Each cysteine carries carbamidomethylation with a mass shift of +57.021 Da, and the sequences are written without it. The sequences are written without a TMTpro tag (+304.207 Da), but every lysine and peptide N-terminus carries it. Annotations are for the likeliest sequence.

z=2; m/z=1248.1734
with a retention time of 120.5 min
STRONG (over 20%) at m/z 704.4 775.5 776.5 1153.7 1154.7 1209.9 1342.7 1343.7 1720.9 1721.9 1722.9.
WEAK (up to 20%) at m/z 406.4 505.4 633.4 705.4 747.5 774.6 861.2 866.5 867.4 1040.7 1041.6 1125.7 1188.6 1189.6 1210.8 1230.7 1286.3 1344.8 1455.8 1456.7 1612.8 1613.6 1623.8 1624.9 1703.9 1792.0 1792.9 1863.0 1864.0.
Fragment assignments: 1721.9 (y17+i), 775.5 (b5), 1720.9 (y17), 1342.7 (y13), 1343.7 (y13+i), 1153.7 (b9), 704.4 (b4), 776.5 (b5+i), 1154.7 (b9+i), 633.4 (b3), 866.5 (y7), 861.2 (y17(2+)), 1040.7 (b8), 1188.6 (y11), 705.4 (b4+i), 1455.8 (y14), 1456.7 (y14+i), 1792.0 (y18), 747.5 (a5), 1612.8 (b15-NH3), 1189.6 (y11+i), 1623.8 (y16), 406.4 (b1), 867.4 (y7+i), 1041.6 (b8+i), 505.4 (b2), 1863.0 (y19), 1703.9 (y17-NH3), 1125.7 (a9)
Likeliest peptide: TVQAAPPALPGPPGAPVNMYSR
Confidence: 90%
PTMs: only the fixed ones
Chemical formula: C106[13C]7H180N28[15N]2O31S
Calculated mass: 2494.3327 Da
Precursor mass error: -0.2 ppm
Bond coverage: 10 of 21
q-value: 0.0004
Protein match: Protein transport protein Sec16A (SEC16A, O15027)
Position in protein: 2163-2184
Species: Homo sapiens
Measured neutral mass: 2494.332 Da
Order not shown by the fragments: P7-A8, P10-G11, P12-A15, P16-R22

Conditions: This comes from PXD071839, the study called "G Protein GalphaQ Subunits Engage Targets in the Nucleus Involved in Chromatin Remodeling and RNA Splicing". Material from Homo sapiens was analysed. Sample details: strain: HEK293A; material: cells; extract: streptavidin pulldown of biotinylated proteins; multiplexed conditions: Galphaq(Q209L)-TurboID, Galphaq(wild type)-TurboID, TurboID-CaaX control. Protein cleavage by trypsin. Run on Orbitrap Fusion, fragmented with CID. The fragment scans are low resolution (about ±0.5 m/z).